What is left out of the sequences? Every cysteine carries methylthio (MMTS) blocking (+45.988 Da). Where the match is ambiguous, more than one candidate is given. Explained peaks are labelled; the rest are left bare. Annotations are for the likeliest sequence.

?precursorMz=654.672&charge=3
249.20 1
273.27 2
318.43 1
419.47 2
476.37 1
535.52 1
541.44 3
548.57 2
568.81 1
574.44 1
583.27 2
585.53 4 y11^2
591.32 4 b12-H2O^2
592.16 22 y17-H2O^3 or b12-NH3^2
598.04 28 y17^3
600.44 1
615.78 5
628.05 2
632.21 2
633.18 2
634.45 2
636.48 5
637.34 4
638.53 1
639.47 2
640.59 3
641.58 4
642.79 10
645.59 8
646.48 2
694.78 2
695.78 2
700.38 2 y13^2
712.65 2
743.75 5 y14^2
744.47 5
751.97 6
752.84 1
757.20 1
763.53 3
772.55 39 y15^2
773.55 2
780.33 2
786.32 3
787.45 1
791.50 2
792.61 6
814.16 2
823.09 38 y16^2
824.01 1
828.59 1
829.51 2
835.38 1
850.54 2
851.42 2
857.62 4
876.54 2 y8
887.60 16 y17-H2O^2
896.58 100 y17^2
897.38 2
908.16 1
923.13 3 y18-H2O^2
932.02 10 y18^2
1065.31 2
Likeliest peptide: VAFTGSTEVGHLIMETAAK
Chance of being right: 0.99
Other candidates: none close
PTMs: none
Chemical formula: C86H140N22O28S
Calculated monoisotopic mass: 1960.9928 Da
Share of listed intensity explained: 68%
Bonds covered: 8 of 18
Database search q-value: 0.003
Taxon: Bemisia tabaci
Precursor neutral mass: 1960.994 Da
Order not shown by the fragments: T7-E8, V9-H11, L12-K19

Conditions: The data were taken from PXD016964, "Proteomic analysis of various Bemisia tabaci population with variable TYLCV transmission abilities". The sample material stems from Bemisia tabaci. Recorded for this sample: material: whole adult insects; medium: cotton seedlings. Cleaved with trypsin. What were the spectra measured on? LTQ Orbitrap Velos. Low-resolution MS/MS; allow 0.5 m/z on fragment masses.